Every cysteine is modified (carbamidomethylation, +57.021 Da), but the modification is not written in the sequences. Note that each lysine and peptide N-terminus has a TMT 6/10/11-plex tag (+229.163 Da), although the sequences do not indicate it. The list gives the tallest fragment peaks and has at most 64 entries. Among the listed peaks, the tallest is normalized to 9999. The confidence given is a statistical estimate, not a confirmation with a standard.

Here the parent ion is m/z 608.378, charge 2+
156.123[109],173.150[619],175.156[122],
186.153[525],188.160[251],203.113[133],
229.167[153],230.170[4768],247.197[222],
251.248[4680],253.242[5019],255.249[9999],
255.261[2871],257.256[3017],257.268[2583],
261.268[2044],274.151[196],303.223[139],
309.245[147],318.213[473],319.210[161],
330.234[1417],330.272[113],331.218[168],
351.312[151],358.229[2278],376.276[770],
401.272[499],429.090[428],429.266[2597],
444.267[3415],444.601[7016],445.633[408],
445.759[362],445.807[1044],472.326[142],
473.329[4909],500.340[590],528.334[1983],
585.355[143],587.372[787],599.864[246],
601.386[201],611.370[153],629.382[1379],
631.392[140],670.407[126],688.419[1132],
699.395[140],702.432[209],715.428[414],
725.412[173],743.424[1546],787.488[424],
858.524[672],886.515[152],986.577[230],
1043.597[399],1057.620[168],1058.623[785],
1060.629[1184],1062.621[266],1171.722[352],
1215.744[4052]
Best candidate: QAVTNPK
Match confidence: firm, 99%
Mods: only the fixed ones
Theoretical neutral mass: 1214.7389 Da
Explained intensity: 38%
Backbone bonds with an ion: 6 of 6
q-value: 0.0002
Order not shown by the fragments: none
Annotation:
mz,ion
376.276,y1
473.329,y2
587.372,y3
688.419,y4
787.488,y5
858.524,y6
358.229,b1
429.266,b2
528.334,b3
629.382,b4
743.424,b5
670.407,y4-H2O
611.370,b4-H2O
725.412,b5-H2O
330.234,a1
401.272,a2
500.340,a3
601.386,a4
715.428,a5
599.864,precursor-NH3^2
1215.744,precursor
230.170,whole tag

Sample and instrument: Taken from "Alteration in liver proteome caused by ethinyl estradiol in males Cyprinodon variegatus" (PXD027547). Taxonomy: Cyprinodon variegatus. Conditions of this sample: run type: fraction series; material: liver; sex: male; TMT mix: 5 ethinyl estradiol 100 ng/L pools and 5 solvent control (DMSO) pools; time: 7 days exposure. The enzyme used for digestion was trypsin. Note that the instrument was LTQ Orbitrap Elite.